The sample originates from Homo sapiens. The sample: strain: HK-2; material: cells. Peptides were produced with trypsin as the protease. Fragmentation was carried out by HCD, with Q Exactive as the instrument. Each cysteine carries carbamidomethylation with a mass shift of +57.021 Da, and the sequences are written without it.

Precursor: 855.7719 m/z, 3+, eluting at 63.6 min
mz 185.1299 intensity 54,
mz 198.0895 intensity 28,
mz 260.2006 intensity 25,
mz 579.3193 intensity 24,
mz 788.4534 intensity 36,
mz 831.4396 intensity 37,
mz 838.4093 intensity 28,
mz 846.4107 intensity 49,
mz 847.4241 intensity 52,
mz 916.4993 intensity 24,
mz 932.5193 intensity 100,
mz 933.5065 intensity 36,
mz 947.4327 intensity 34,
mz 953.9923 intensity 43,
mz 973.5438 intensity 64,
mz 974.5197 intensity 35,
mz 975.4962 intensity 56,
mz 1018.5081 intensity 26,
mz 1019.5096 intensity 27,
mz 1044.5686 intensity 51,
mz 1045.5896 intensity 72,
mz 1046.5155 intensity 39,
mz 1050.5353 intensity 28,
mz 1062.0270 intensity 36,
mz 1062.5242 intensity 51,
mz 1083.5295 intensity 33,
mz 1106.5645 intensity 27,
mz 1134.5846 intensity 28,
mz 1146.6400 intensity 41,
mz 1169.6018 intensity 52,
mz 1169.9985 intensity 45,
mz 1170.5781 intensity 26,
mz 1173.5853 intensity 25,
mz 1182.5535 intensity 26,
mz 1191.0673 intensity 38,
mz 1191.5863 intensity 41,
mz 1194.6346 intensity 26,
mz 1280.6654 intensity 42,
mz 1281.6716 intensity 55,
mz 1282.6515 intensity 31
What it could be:
1) AIGSASEGAQSSLQEVYHK(+43.01)SMTLK (0.40)
Peak identities:
mz 185.1299 intensity 54 (b2),
mz 198.0895 intensity 28 (?),
mz 260.2006 intensity 25 (y2),
mz 579.3193 intensity 24 (y5),
mz 788.4534 intensity 36 (?),
mz 831.4396 intensity 37 (?),
mz 838.4093 intensity 28 (?),
mz 846.4107 intensity 49 (?),
mz 847.4241 intensity 52 (y14^2),
mz 916.4993 intensity 24 (?),
mz 932.5193 intensity 100 (?),
mz 933.5065 intensity 36 (?),
mz 947.4327 intensity 34 (?),
mz 953.9923 intensity 43 (?),
mz 973.5438 intensity 64 (?),
mz 974.5197 intensity 35 (?),
mz 975.4962 intensity 56 (y17^2),
mz 1018.5081 intensity 26 (?),
mz 1019.5096 intensity 27 (?),
mz 1044.5686 intensity 51 (?),
mz 1045.5896 intensity 72 (?),
mz 1046.5155 intensity 39 (?),
mz 1050.5353 intensity 28 (y8),
mz 1062.0270 intensity 36 (?),
mz 1062.5242 intensity 51 (?),
mz 1083.5295 intensity 33 (y19^2),
mz 1106.5645 intensity 27 (?),
mz 1134.5846 intensity 28 (?),
mz 1146.6400 intensity 41 (?),
mz 1169.6018 intensity 52 (?),
mz 1169.9985 intensity 45 (?),
mz 1170.5781 intensity 26 (?),
mz 1173.5853 intensity 25 (?),
mz 1182.5535 intensity 26 (y22-NH3^2),
mz 1191.0673 intensity 38 (y22^2),
mz 1191.5863 intensity 41 (?),
mz 1194.6346 intensity 26 (?),
mz 1280.6654 intensity 42 (?),
mz 1281.6716 intensity 55 (?),
mz 1282.6515 intensity 31 (?)